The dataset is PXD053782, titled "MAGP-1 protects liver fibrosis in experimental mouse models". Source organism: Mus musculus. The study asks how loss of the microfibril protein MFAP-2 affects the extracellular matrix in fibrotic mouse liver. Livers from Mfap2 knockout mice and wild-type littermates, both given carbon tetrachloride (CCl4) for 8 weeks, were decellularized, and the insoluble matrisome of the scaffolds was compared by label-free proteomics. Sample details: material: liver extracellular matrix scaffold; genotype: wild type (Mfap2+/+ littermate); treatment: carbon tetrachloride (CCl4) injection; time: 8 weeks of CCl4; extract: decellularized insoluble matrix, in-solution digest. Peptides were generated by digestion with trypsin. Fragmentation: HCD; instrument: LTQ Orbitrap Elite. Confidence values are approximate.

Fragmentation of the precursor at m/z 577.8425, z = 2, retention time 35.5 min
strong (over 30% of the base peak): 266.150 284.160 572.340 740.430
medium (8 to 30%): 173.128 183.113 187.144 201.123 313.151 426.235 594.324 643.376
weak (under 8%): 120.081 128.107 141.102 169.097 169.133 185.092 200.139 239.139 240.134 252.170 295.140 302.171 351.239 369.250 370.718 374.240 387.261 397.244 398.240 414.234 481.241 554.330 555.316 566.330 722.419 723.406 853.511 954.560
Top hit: VTTIPAPTNLK, probability 0.99
Modifications: none | Elemental formula: C52H91N13O16 | Theoretical neutral mass: 1153.6707 Da | Share of listed intensity explained: 85% | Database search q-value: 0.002
Interpreted peaks:
141.10,int. PA-CO
169.10,int. PA
173.13,a2
183.11,b2-H2O
201.12,b2
266.15,int. PAP
284.16,b3-H2O
295.14,int. PTN-H2O
302.17,b3
313.15,int. PTN
370.72,y7++
374.24,y3
397.24,b4-H2O
426.24,int. PTNL
481.24,int. PAPTN
554.33,y5-H2O
555.32,y5-NH3
572.34,y5
594.32,int. PAPTNL
643.38,y6
722.42,y7-H2O
723.41,y7-NH3
740.43,y7
853.51,y8
954.56,y9